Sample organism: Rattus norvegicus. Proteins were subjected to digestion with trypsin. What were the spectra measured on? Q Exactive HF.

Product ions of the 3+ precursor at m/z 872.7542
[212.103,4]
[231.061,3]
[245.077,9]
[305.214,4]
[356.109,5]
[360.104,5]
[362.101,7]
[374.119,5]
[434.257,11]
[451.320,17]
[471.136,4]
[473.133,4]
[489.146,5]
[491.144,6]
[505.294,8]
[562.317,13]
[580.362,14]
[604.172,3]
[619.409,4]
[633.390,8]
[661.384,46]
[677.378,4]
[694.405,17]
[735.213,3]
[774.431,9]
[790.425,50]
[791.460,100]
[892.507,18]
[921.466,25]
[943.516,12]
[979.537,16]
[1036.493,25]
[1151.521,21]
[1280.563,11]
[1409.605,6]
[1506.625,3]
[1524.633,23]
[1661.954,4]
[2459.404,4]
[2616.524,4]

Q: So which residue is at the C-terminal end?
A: The residue is lysine (K).

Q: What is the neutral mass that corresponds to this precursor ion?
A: Mass (neutral) 2615.241 Da, computed as (m/z − 1.00728) × 3.

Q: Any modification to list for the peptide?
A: Yes, the peptide is modified: a TMTpro tag on the N-terminus and a TMTpro tag on K18.

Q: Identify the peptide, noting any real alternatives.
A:
#1 [TMTpro]-EAGVEMDDEEDLSTPNEK[TMTpro] (prob. 0.99)

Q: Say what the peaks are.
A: 212.103 is PN internal; 231.061 is DD internal; 245.077 is DE internal; 305.214 is intact tag; 356.109 is DEE-H2O internal; 360.104 is DDE internal; 362.101 is MDD internal; 374.119 is DEE internal; 434.257 is b1; 451.320 is y1; 489.146 is DDEE internal; 491.144 is EMDD internal; 505.294 is b2; 562.317 is b3; 580.362 is y2; 633.390 is a4; 661.384 is b4; 677.378 is y3-NH3; 694.405 is y3; 774.431 is y4-NH3; 790.425 is b5; 791.460 is y4; 892.507 is y5; 921.466 is b6; 979.537 is y6; 1036.493 is b7; 1151.521 is b8; 1280.563 is b9; 1409.605 is b10; 1506.625 is b11-H2O; 1524.633 is b11

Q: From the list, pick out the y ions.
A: y1, y2, y3, y4, y5 and y6.

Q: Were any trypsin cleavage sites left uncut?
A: Missed sites: 0.

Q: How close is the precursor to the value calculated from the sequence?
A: A theoretical m/z of 872.7541 puts the error at +0.1 ppm.

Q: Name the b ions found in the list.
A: b1, b2, b3, b4, b5, b6, b7, b8, b9, b10 and b11.